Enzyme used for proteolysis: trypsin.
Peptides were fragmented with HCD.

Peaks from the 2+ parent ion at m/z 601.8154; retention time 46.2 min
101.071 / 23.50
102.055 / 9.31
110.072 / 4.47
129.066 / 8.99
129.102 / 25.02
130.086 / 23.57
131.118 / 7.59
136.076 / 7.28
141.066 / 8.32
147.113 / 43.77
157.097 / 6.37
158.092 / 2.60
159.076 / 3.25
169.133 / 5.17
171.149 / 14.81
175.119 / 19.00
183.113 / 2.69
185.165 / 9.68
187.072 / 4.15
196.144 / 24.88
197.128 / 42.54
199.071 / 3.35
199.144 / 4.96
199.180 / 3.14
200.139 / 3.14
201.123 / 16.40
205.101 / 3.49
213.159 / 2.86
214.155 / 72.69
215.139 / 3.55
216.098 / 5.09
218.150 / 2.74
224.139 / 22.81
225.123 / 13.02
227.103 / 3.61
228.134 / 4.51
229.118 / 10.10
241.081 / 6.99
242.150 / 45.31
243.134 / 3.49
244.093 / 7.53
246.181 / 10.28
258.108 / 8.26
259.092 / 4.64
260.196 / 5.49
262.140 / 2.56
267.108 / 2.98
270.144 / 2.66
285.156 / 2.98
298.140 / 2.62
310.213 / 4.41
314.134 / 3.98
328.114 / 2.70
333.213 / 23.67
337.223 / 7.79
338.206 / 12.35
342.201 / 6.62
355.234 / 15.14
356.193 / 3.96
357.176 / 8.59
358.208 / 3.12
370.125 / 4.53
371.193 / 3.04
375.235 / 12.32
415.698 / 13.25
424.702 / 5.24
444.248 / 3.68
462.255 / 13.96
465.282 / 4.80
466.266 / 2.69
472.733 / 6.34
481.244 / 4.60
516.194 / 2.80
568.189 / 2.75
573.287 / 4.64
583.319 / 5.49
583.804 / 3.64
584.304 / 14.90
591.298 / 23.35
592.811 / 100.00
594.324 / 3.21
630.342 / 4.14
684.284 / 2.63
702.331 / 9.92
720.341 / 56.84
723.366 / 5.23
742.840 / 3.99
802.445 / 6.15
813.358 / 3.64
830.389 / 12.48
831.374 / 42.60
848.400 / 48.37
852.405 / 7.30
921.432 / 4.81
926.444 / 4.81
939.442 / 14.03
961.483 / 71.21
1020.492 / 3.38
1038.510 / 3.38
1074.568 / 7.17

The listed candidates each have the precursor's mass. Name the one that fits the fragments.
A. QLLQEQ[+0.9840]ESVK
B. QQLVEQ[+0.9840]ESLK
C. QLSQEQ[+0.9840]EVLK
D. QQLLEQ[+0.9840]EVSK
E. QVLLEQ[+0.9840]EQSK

A, namely QLLQEQ[+0.9840]ESVK.

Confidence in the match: 99%
Fragment assignments:
- a1, 101.071
- imm(E), 102.055
- y1-18, 129.102
- y1-17, 130.086
- y1, 147.113
- a2, 214.155
- b2-18, 224.139
- b2-17, 225.123
- int(EQ[+0.9840]-18), 241.081
- b2, 242.150
- y2, 246.181
- int(QE), 258.108
- int(EQ[+0.9840]), 259.092
- y3, 333.213
- b3-18, 337.223
- b3-17, 338.206
- b3, 355.234
- int(LQE), 371.193
- y7-18(2+), 415.698
- y7(2+), 424.702
- y4-18, 444.248
- y4, 462.255
- b4-18, 465.282
- b4-17, 466.266
- y8-17(2+), 472.733
- y8(2+), 481.244
- int(QEQ[+0.9840]E), 516.194
- y5-18, 573.287
- y5, 591.298
- precursor-18(2+), 592.811
- b5-18, 594.324
- y6-18, 702.331
- y6, 720.341
- b6-18, 723.366
- y7-18, 830.389
- y7-17, 831.374
- y7, 848.400
- b7-18, 852.405
- b8-18, 939.442
- y8, 961.483
- b9-18, 1038.510
- y9, 1074.568